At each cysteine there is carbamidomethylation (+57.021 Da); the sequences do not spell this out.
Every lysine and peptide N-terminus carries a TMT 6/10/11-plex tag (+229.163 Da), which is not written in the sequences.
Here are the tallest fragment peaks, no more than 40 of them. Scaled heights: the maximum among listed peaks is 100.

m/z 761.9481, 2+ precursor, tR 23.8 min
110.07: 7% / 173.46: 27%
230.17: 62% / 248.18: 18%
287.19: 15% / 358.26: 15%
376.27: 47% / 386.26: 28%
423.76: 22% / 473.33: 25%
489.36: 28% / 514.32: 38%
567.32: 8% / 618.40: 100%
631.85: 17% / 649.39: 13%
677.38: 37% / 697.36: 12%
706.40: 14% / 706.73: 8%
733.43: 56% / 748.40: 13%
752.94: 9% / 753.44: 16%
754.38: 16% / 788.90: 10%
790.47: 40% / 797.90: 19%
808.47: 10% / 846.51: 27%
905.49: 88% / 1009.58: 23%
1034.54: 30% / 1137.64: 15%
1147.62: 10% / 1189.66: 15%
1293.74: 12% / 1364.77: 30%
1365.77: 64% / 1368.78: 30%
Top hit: GVQYLN[Deamidated]EIK, probability 0.99
Chemical formula: C64[13C]8H117N13[15N]2O20
Mass error: +0.5 ppm
Matched intensity: 67%
Bonds covered: 8 of 8
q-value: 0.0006
Order not shown by the fragments: none
Fragment assignments:
110.07: 7% ? / 173.46: 27% ?
230.17: 62% intact tag / 248.18: 18% ?
287.19: 15% b1 / 358.26: 15% a2
376.27: 47% y1 / 386.26: 28% b2
423.76: 22% y5^2 / 473.33: 25% ?
489.36: 28% y2 / 514.32: 38% b3
567.32: 8% ? / 618.40: 100% y3
631.85: 17% ? / 649.39: 13% a4
677.38: 37% b4 / 697.36: 12% ?
706.40: 14% ? / 706.73: 8% ?
733.43: 56% y4 / 748.40: 13% ?
752.94: 9% precursor-H2O^2 / 753.44: 16% precursor-H2O^2 iso1
754.38: 16% ? / 788.90: 10% ?
790.47: 40% b5 / 797.90: 19% ?
808.47: 10% ? / 846.51: 27% y5
905.49: 88% b6 / 1009.58: 23% y6
1034.54: 30% b7 / 1137.64: 15% y7
1147.62: 10% b8 / 1189.66: 15% ?
1293.74: 12% ? / 1364.77: 30% ?
1365.77: 64% ? / 1368.78: 30% ?

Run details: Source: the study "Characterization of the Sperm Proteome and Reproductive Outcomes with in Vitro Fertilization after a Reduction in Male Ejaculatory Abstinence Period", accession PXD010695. The material is from Homo sapiens. Sample conditions: material: sperm from semen; clinical group: normal. Proteins were proteolysed with trypsin. Peptides were fragmented with HCD and the spectra were recorded on Orbitrap Fusion.